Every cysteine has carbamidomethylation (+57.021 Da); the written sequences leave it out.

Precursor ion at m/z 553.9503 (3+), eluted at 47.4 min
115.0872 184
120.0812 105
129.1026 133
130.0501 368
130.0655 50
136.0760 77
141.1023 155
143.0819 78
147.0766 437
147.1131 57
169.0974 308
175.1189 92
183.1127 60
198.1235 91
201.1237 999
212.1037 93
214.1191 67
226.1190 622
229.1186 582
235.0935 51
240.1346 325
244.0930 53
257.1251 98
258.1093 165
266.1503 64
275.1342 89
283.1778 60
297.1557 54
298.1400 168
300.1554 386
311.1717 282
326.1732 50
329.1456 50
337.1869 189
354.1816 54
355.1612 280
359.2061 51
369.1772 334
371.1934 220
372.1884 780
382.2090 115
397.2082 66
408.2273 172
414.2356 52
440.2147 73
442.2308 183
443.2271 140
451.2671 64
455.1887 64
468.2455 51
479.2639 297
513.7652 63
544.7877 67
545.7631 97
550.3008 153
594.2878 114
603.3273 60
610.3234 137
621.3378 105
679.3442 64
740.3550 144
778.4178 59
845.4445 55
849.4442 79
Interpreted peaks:
mz,ion
147.0766,y1 +Q
275.1342,y2 +Q
372.1884,y3 +P
443.2271,y4 +A
740.3550,y7 +PAE
229.1186,b2 +DL
300.1554,b3 +A
371.1934,b4 +A
442.2308,b5 +A
610.3234,b7 +PA
778.4178,b9 +PA
849.4442,b10 +A
130.0501,y1-NH3
257.1251,y2-H2O
258.1093,y2-NH3
355.1612,y3-NH3
201.1237,a2
414.2356,a5
115.0872,int(AA-CO)
141.1023,int(AP-CO)
143.0819,int(AA)
169.0974,int(AP)
198.1235,int(PQ-CO)
214.1191,int(AAA)
226.1190,int(PQ)
240.1346,int(AAP)
266.1503,int(PAP)
297.1557,int(APQ)
298.1400,int(PAE)
311.1717,int(AAAP)
337.1869,int(APAP)
369.1772,int(APAE)
408.2273,int(PAPAA)
479.2639,int(PAPAAA)
594.2878,int(PAEAPQ)
Putative peptide: DLAAAPAPAAAPAEAPQQ, high
Molecular formula: C72H114N20O25
Precursor error: +1.6 ppm
Bond coverage: 12 of 17
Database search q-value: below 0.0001
From protein: Invasion associated locus B family protein (Pden_1381, A1B1T8)
Protein's organism: Paracoccus denitrificans
Neutral mass: 1658.829 Da
Stretches of unproven order: D1-L2, P6-A7, P8-A9, P12-E14

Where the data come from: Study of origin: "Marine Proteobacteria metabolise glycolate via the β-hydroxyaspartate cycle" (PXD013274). The sample under study is from Paracoccus denitrificans PD1222. Digestion protease: trypsin. Measured on Q Exactive.